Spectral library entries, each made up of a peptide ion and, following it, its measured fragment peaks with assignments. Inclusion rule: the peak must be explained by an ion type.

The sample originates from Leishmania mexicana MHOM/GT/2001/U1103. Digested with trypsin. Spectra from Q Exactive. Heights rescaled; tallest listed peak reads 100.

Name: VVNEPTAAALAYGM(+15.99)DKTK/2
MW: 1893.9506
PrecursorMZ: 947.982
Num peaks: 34
171.149 57 a2
199.144 55 b2
214.118 19 int. VN
216.097 24 int. NE-CO
226.083 31 int. NE-H2O
244.093 55 int. NE
252.135 9 int. PTA-H2O
270.144 8 int. PTA
313.187 100 b3
341.182 19 int. PTAA
343.161 10 int. VNE
376.255 8 y3
412.217 14 int. PTAAA
442.231 18 b4
491.285 4 y4
525.305 12 int. PTAAAL
695.342 38 y6
727.372 16 y14++
794.407 27 y7-CH4SO
858.404 32 y7
865.440 36 y8-CH4SO
929.442 48 y8
978.527 28 y9-CH4SO
1042.523 36 y9
1049.562 29 y10-CH4SO
1113.557 41 y10
1120.598 29 y11-CH4SO
1184.593 30 y11
1191.639 14 y12-CH4SO
1255.643 9 y12
1292.688 9 y13-CH4SO
1356.678 4 y13
1389.732 87 y14-CH4SO
1453.732 82 y14
Confidence: almost certain